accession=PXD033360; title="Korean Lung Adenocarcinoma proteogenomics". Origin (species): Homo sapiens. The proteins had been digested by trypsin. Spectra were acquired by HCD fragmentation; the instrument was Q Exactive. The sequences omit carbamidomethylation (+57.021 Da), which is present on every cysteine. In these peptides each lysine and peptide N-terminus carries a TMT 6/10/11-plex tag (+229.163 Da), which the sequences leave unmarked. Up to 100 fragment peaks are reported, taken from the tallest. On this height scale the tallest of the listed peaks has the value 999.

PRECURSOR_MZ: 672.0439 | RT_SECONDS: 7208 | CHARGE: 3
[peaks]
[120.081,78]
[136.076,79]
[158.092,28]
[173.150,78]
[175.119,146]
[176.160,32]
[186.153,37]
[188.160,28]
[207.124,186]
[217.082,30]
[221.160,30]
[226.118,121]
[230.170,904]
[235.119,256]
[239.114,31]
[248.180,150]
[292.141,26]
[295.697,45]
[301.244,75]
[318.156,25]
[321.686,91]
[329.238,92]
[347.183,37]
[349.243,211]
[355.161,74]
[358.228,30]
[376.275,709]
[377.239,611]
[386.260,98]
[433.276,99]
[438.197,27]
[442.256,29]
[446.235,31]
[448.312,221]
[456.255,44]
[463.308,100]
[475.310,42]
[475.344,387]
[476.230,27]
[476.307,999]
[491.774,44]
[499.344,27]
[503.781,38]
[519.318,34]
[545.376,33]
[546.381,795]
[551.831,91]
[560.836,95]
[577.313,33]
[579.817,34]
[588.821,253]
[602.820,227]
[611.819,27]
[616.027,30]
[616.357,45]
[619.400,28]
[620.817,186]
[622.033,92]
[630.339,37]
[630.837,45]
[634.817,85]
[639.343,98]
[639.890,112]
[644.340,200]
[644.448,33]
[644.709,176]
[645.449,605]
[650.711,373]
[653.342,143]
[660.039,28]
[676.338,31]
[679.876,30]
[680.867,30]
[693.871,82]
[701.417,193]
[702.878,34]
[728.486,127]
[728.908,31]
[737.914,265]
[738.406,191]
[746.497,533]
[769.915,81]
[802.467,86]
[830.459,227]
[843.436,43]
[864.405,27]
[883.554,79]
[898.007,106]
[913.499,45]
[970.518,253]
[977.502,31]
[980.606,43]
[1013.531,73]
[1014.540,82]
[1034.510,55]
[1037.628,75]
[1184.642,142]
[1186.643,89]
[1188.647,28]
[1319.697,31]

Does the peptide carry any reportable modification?
Yes, it has oxidation on M6.

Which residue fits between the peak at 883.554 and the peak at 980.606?
Observed difference: 97.052. Matching residue: proline (P). Residue mass: 97.053.

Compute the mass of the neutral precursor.
The expression (m/z − 1.00728) × 3 evaluates to 2013.110 Da.

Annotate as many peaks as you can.
immonium F 120.081 | int. PH-CO 207.124 | int. PQ 226.118 | intact tag 230.170 | int. PH 235.119 | int. HT 239.114 | int. GPH 292.141 | a1 349.243 | int. PQE 355.161 | y1 376.275 | b1 377.239 | y6-H2O++ 433.276 | a2 448.312 | y2 475.344 | b2 476.307 | y8++ 519.318 | y3 546.381 | b9++ 634.817 | y4 645.449 | p-CH4SO+++ 650.711 | b10-H2O++ 676.338 | b4 701.417 | y5-H2O 728.486 | y12-CH4SO++ 737.914 | y5 746.497 | y12++ 769.915 | a5 802.467 | b5 830.459 | y6 883.554 | b6-CH4SO 913.499 | b7-CH4SO 970.518 | b6 977.502 | y7 980.606 | b7 1034.510 | y8 1037.628

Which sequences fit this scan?
FVPQEM[Oxidation]GPHTVAVK
ID confidence: confident, 99%

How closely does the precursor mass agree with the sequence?
From the calculated m/z, 672.0447, an error of -1.2 ppm follows.

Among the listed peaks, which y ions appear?
y1, y2, y3, y4, y5, y6, y7, y8 and y12.

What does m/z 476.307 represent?
What appears at m/z 476.307 is b2, namely the first 2 residues (FV), charge 1+.